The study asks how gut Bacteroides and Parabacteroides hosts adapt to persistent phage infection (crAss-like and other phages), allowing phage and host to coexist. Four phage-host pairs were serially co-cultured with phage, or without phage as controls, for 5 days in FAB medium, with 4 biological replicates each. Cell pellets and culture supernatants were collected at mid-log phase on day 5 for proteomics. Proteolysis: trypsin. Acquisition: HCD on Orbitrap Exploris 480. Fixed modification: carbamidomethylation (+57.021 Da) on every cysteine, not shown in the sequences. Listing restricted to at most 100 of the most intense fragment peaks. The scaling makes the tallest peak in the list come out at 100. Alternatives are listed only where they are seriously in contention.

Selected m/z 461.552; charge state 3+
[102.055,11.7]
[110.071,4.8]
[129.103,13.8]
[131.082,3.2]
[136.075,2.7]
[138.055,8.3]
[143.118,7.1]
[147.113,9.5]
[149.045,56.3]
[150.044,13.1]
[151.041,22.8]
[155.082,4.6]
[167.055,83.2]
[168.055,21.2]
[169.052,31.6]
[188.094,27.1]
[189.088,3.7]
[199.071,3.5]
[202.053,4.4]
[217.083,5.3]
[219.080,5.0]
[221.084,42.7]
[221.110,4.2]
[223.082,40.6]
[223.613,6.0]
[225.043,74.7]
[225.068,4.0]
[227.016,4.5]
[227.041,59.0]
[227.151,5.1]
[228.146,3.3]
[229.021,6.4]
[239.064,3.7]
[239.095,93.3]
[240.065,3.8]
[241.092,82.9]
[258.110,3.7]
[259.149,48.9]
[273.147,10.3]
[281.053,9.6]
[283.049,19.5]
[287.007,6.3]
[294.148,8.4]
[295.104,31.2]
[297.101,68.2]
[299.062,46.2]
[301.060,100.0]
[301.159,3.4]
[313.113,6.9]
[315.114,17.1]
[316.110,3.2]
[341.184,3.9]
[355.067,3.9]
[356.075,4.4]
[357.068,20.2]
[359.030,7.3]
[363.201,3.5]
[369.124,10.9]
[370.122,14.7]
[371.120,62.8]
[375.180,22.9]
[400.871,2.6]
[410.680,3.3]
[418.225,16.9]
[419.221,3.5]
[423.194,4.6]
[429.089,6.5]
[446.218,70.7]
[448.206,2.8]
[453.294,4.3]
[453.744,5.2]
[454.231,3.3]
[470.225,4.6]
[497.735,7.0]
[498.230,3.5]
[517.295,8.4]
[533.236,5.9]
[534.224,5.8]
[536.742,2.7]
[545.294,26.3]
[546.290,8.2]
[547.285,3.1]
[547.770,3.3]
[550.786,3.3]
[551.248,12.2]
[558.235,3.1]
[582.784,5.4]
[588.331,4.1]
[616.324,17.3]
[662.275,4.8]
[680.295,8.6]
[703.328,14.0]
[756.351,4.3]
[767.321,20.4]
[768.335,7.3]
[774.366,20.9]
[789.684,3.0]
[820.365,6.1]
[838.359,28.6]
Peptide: RAM(+15.99)AVASEQEM(+15.99)K [0.99]
Modifications: oxidation on M3 and oxidation on M11
Calculated mass: 1381.6330 Da
Backbone bonds with an ion: 10 of 11
Neutral mass: 1381.634 Da
Assignments: 102.055 = Imm-E, 129.103 = y1-H2O, 147.113 = y1, 188.094 = b3++, 223.613 = b4++, 228.146 = b2, 273.147 = b5++, 294.148 = y2, 375.180 = b3, 410.680 = y7-H2O++, 418.225 = a4, 423.194 = y3, 446.218 = b4, 517.295 = a5, 533.236 = y4-H2O, 534.224 = y4-NH3, 536.742 = b10-NH3++, 545.294 = b5, 551.248 = y4, 588.331 = a6, 616.324 = b6, 662.275 = y5-H2O, 680.295 = y5, 703.328 = y6-CH4SO, 767.321 = y6, 774.366 = y7-CH4SO, 820.365 = y7-H2O, 838.359 = y7